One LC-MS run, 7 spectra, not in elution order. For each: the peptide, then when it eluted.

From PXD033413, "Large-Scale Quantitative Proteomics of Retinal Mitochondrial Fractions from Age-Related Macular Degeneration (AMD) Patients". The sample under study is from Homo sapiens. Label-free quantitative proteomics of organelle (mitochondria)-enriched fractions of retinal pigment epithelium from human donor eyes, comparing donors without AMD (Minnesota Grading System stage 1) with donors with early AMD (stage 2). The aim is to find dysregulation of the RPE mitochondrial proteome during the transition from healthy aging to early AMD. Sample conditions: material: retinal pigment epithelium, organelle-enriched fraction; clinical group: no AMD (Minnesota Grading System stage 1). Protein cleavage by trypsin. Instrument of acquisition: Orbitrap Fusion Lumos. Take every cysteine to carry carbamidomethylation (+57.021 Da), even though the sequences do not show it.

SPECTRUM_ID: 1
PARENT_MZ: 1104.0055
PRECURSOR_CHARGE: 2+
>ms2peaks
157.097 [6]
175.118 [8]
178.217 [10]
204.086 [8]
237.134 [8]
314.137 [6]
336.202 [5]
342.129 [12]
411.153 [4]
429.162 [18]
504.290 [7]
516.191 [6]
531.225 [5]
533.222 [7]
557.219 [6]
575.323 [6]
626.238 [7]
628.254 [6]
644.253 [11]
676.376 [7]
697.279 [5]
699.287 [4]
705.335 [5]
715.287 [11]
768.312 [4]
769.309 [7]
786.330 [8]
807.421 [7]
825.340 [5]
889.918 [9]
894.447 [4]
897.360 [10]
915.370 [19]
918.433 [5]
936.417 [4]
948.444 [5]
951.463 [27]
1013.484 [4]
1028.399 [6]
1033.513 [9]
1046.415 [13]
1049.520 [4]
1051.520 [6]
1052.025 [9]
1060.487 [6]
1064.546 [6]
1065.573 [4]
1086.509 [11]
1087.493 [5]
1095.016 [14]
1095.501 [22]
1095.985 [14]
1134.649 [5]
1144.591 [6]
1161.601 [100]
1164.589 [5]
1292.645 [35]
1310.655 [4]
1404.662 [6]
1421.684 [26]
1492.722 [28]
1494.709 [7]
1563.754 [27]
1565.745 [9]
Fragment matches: [(157.097, "a2"), (314.137, "b3"), (342.129, "internal PED"), (411.153, "b4-H2O"), (429.162, "b4"), (504.290, "y4"), (516.191, "b5"), (557.219, "internal PEDSQ"), (575.323, "y5"), (626.238, "b6-H2O"), (628.254, "internal PEDSQA"), (644.253, "b6"), (676.376, "y6"), (697.279, "b7-H2O"), (715.287, "b7"), (768.312, "b8-H2O"), (769.309, "b8-NH3"), (786.330, "b8"), (807.421, "y7"), (889.918, "y17²⁺"), (894.447, "y8"), (897.360, "b9-H2O"), (915.370, "b9"), (951.463, "y9"), (1028.399, "b10-H2O"), (1046.415, "b10"), (1060.487, "y20²⁺"), (1064.546, "y10"), (1095.016, "parent-H2O²⁺"), (1095.501, "parent-NH3²⁺"), (1144.591, "y11-NH3"), (1161.601, "y11"), (1292.645, "y12"), (1404.662, "y13-NH3"), (1421.684, "y13"), (1492.722, "y14"), (1563.754, "y15")]
ID: SPEDSQAAEMPIGSMTASNRK
Chance of being right: 99%
tR = 45.2 min

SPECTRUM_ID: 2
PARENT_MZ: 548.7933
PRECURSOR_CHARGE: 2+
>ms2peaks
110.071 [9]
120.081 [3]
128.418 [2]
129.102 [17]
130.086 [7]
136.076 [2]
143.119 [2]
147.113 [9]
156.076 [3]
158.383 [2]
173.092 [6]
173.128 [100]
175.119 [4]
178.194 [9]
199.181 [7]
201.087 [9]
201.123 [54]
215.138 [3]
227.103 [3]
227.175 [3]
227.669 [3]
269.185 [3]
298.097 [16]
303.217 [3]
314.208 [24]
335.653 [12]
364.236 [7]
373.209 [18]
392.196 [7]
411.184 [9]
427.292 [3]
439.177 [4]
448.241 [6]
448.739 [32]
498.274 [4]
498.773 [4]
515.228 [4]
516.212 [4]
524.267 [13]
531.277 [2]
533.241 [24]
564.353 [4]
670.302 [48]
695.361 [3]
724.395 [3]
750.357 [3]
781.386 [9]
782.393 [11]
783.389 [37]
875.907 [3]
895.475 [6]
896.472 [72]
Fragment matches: [(110.071, "Imm-H"), (129.102, "y1-H2O"), (130.086, "y1-NH3"), (147.113, "y1"), (173.128, "a2"), (199.181, "internal LI-CO"), (201.123, "b2"), (227.103, "internal PE"), (227.175, "internal LI"), (298.097, "internal HC"), (314.208, "b3"), (335.653, "y5²⁺"), (364.236, "internal LIH"), (373.209, "y3"), (392.196, "y6²⁺"), (411.184, "internal IHC"), (427.292, "b4"), (448.739, "y7²⁺"), (498.274, "y8²⁺"), (498.773, "y8²⁺ M+1"), (515.228, "y4-H2O"), (516.212, "y4-NH3"), (524.267, "internal LIHC"), (533.241, "y4"), (564.353, "b5"), (670.302, "y5"), (724.395, "b6"), (783.389, "y6"), (896.472, "y7")]
ID: TVLIHCPEK
Chance of being right: 99%
tR = 28.2 min

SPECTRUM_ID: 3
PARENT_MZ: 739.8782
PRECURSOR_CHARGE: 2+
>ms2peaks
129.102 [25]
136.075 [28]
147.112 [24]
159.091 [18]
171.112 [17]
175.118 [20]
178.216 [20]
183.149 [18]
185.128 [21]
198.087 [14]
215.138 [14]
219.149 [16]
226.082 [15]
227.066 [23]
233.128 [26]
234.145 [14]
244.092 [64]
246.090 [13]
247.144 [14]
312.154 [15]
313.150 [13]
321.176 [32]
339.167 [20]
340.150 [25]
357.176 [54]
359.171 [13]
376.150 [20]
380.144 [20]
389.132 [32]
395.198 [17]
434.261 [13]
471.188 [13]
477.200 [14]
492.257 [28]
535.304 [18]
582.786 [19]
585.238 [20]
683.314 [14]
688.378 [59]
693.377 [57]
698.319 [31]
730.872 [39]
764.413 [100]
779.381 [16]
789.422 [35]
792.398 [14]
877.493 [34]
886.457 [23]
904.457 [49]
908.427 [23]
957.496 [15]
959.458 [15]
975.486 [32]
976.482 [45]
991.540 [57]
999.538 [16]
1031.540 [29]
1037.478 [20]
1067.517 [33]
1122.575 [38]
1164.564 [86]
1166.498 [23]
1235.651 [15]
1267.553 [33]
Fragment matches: [(129.102, "y1-H2O"), (147.112, "y1"), (185.128, "internal IA"), (215.138, "internal TL"), (226.082, "b2-H2O"), (227.066, "b2-NH3"), (234.145, "y2"), (244.092, "b2"), (246.090, "internal MN"), (321.176, "y3"), (339.167, "b3-H2O"), (340.150, "b3-NH3"), (357.176, "b3"), (359.171, "internal LMN"), (434.261, "y4"), (471.188, "b4-NH3"), (535.304, "y5"), (585.238, "b5-NH3"), (693.377, "y7"), (698.319, "b6-NH3"), (730.872, "parent-H2O²⁺"), (764.413, "y8"), (877.493, "y9"), (991.540, "y10"), (1122.575, "y11"), (1235.651, "y12")]
ID: QDLMNIAGTTLSSK
Chance of being right: 99%
tR = 80.4 min

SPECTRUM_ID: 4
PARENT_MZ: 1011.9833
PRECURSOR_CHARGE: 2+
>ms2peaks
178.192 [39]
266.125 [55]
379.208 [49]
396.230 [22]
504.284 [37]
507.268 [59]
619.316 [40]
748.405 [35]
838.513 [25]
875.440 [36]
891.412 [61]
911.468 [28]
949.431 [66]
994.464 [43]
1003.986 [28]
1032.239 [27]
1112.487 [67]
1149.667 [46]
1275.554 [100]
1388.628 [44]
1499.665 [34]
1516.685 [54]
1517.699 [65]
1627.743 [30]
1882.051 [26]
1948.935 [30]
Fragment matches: [(266.125, "internal QH"), (379.208, "b3"), (504.284, "y4"), (507.268, "b4"), (619.316, "y5"), (748.405, "b6"), (891.412, "y14²⁺"), (911.468, "b7"), (949.431, "y8"), (1112.487, "y9"), (1275.554, "y10"), (1388.628, "y11"), (1499.665, "y12-NH3"), (1516.685, "y12"), (1517.699, "y12 M+1"), (1627.743, "y13-NH3")]
ID: LQHQQLYYSQDDSNRK
Chance of being right: 99%
tR = 25.0 min

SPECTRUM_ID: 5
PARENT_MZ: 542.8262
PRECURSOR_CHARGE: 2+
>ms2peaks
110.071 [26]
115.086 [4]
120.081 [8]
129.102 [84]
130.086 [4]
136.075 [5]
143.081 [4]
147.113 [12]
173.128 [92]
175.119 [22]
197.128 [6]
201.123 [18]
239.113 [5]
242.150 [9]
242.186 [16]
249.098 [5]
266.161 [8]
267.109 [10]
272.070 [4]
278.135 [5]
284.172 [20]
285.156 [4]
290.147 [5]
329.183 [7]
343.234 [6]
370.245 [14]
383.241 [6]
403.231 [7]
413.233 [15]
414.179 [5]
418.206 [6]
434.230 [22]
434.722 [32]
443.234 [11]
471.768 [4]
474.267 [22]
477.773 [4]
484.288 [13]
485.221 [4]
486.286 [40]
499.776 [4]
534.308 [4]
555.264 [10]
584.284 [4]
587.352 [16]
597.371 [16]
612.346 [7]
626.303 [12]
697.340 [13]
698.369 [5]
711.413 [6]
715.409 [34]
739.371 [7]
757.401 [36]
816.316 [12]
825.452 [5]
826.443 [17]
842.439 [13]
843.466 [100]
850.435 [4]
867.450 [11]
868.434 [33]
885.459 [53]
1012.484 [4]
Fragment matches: [(175.119, "y1"), (242.186, "b2"), (290.147, "y2"), (370.245, "b3"), (403.231, "y3"), (413.233, "y7-H2O²⁺"), (474.267, "y4"), (477.773, "y8-NH3²⁺"), (486.286, "y8²⁺"), (587.352, "y5"), (715.409, "y6"), (825.452, "y7-H2O"), (826.443, "y7-NH3"), (843.466, "y7")]
ID: IKQQIALDR
Chance of being right: 99%
Likely co-fragmented peptide: SIQCLTVHK, charge 2, m/z 543.29; its peaks: y1 147.113, b2 201.123, y2 284.172, b3 329.183, y3 383.241, y4 484.288, y5 597.371, y6 757.401, y7 885.459
tR = 27.8 min

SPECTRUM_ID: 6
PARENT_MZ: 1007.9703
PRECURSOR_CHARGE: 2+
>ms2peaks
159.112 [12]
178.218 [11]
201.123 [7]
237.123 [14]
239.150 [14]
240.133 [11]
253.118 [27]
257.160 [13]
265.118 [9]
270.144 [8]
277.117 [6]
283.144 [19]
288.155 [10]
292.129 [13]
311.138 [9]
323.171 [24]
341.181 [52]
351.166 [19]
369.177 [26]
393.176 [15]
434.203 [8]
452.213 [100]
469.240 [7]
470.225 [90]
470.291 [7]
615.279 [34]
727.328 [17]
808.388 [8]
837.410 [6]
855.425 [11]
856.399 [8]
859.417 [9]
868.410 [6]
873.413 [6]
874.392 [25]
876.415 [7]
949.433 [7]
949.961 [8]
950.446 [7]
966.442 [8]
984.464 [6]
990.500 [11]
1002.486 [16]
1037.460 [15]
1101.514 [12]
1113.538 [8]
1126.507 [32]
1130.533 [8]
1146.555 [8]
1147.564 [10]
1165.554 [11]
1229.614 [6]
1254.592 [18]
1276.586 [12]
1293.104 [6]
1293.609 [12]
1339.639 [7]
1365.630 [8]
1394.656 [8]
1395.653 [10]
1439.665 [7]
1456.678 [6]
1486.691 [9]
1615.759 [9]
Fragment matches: [(201.123, "internal VT"), (237.123, "internal TY-CO"), (253.118, "y2"), (257.160, "internal QK"), (265.118, "internal TY"), (270.144, "internal SVT-H2O"), (277.117, "internal EF"), (283.144, "internal FY-CO"), (288.155, "internal SVT"), (292.129, "internal YQ"), (311.138, "internal FY"), (341.181, "a4"), (351.166, "b4-H2O"), (369.177, "b4"), (393.176, "internal TYQ"), (452.213, "b5-H2O"), (469.240, "internal QKPD"), (470.225, "b5"), (615.279, "b6-H2O"), (727.328, "internal PDKQEE"), (808.388, "b14²⁺"), (873.413, "y14²⁺"), (1101.514, "b10"), (1126.507, "y9"), (1229.614, "b11"), (1254.592, "y10"), (1339.639, "b12-H2O"), (1365.630, "y11-NH3"), (1486.691, "b13"), (1615.759, "b14")]
ID: [-17.0265]-QASVTYQKPDKQEEFYA
Chance of being right: 99%
tR = 57.5 min

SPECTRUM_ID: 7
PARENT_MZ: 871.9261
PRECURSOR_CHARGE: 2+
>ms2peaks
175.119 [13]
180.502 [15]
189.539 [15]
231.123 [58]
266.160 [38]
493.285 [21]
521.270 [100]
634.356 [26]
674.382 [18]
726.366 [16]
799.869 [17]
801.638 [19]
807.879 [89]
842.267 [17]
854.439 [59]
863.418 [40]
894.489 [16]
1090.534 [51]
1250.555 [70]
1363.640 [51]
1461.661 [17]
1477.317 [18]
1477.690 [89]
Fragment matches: [(175.119, "y1"), (266.160, "b2"), (493.285, "b4"), (674.382, "y5"), (807.879, "y13²⁺"), (863.418, "parent-NH3²⁺"), (1090.534, "y9"), (1250.555, "y10"), (1363.640, "y11"), (1477.690, "y12")]
ID: KHNLCGETEEEKIR
Chance of being right: 99%
tR = 23.8 min